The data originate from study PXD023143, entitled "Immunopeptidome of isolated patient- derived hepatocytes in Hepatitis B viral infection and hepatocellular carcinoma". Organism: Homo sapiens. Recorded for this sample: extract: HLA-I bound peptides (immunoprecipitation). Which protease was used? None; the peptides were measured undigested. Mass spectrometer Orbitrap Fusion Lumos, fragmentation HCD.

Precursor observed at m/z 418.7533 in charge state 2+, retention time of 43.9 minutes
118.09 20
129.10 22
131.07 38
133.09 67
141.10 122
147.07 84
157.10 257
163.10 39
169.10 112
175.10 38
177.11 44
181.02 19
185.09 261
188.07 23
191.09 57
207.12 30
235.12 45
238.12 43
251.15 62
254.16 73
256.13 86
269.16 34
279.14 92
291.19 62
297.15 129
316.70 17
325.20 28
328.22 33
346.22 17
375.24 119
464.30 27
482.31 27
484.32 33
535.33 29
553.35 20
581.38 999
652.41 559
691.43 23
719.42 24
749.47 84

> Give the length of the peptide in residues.
The peptide has 8 residues.

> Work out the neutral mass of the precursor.
From (m/z − 1.00728) × 2 we get 835.492 Da.

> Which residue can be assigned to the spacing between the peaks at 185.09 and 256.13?
Peak-to-peak difference 71.04; matches alanine (A), residue mass 71.04.

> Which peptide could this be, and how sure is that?
#1 SPAPRPLV (0.99)

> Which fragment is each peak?
118.09 = y1, 328.22 = y3, 484.32 = y4, 581.38 = y5, 291.19 = y5(2+), 652.41 = y6, 749.47 = y7, 375.24 = y7(2+), 185.09 = b2, 256.13 = b3, 719.42 = b7, 238.12 = b3-H2O, 157.10 = a2, 691.43 = a7, 141.10 = internal PA-CO, 169.10 = internal PA, 254.16 = internal PR, 325.20 = internal APR, 464.30 = internal PRPL

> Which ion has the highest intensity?
m/z 581.38 is y5: the last 5 residues (PRPLV), charge 1+.

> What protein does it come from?
Rho family-interacting cell polarization regulator 1 (RIPOR1, Q6ZS17), residues 401 to 408.

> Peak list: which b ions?
b2, b3 and b7.

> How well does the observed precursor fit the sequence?
The error is +0.5 ppm, given a calculated m/z of 418.7531.